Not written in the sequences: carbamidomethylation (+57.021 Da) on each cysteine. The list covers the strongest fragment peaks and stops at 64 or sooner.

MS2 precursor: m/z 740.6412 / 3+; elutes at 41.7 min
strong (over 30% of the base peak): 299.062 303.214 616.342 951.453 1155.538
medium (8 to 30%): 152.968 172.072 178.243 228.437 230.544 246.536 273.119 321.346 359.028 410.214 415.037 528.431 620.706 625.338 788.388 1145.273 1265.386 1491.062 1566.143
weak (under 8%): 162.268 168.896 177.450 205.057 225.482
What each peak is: [(303.214, "y2 +RK"), (616.342, "y5 +PTD"), (788.388, "y7 +GD"), (951.453, "y8 +Y"), (1155.538, "y10 +GF"), (172.072, "b2 +GN"), (273.119, "b3 +T")]
Match: GNTCTANCGEGFYGDPTDRK - probable
Chemical formula: C89H134N28O35S2
Matched intensity: 52%
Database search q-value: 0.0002
Observed mass: 2218.902 Da
Residues whose order the peaks leave open: G1-N2, C4-E10, G11-F12, G14-D15, P16-D18, R19-K20

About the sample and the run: Protein digestion was performed with trypsin. The spectra were recorded on Q Exactive.